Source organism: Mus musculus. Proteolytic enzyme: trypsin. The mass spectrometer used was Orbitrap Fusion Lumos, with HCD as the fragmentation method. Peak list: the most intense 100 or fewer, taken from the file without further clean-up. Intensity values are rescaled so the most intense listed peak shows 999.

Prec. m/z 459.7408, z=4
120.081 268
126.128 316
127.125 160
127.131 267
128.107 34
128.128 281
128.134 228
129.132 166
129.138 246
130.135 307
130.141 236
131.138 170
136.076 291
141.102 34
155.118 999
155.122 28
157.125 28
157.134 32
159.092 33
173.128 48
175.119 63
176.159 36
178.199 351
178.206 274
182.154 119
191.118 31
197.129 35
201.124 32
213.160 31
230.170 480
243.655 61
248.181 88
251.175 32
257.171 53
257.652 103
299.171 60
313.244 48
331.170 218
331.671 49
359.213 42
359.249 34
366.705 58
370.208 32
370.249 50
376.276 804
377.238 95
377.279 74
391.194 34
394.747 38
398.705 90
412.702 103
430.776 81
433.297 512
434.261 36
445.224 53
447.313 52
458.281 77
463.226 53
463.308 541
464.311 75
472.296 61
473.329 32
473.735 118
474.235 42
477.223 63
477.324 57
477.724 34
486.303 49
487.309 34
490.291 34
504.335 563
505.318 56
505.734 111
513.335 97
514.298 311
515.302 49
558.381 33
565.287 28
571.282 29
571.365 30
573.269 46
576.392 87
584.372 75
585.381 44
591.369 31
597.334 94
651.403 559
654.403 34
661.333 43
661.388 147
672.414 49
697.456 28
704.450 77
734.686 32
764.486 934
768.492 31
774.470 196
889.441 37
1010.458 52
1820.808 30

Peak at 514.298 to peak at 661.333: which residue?
The residue matching the gap of 147.035 is methionine (M) with oxidation, residue mass 147.035.

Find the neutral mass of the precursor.
Subtract 1.00728 from the m/z and multiply the result by 4: 1834.934 Da.

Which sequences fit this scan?
(+229.16)-FHM(+15.99)YEGYSLSK(+229.16) (almost certain)

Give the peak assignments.
376.276 y1 +K(+229.16); 463.308 y2 +S; 576.392 y3 +L; 377.238 b1 +(+229.16)-F; 514.298 b2 +H; 257.652 b2 2+; 661.333 b3 +M(+15.99); 331.170 b3 2+; 412.702 b4 2+ +Y; 477.223 b5 2+ +E; 1010.458 b6 +G; 505.734 b6 2+; 359.249 y1-NH3; 558.381 y3-H2O; 597.334 b3-CH4SO; 889.441 b5-CH4SO; 486.303 a2; 120.081 F immonium; 136.076 Y immonium; 230.170 tag ion; 126.128 reporter; 127.125 reporter; 127.131 reporter; 128.128 reporter; 128.134 reporter; 129.132 reporter; 129.138 reporter; 130.135 reporter; 130.141 reporter; 131.138 reporter; 331.671 b3 2+ isotope; 377.279 y1 isotope; 464.311 y2 isotope; 477.724 b5 2+ isotope; 487.309 a2 isotope; 515.302 b2 isotope